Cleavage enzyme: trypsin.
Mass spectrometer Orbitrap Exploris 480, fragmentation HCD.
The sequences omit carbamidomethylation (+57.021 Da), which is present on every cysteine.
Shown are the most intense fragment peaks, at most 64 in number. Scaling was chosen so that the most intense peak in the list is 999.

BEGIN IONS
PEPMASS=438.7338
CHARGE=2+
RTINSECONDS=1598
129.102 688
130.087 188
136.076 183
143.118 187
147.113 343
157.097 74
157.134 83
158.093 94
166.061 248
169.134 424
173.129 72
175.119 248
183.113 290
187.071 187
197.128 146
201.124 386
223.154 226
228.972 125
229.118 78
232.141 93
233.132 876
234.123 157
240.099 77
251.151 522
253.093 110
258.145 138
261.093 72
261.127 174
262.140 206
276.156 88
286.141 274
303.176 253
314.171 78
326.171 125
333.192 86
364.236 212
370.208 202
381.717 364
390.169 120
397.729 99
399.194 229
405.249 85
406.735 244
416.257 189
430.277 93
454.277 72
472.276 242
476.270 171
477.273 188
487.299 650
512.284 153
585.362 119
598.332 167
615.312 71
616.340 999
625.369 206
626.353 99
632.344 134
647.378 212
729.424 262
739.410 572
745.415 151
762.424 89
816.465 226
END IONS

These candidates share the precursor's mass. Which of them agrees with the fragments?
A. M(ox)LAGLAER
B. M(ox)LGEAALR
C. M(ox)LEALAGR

C, that is, M(ox)LEALAGR.

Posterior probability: 99%
Assigned peaks: 175.119 is y1, 232.141 is y2, 303.176 is y3, 416.257 is y4, 487.299 is y5, 616.340 is y6, 729.424 is y7, 261.127 is b2, 390.169 is b3, 158.093 is y1-NH3, 598.332 is y6-H2O, 197.128 is b2-CH4SO, 326.171 is b3-CH4SO, 233.132 is a2, 406.735 is precursor-CH4SO 2+, 314.171 is internal LEA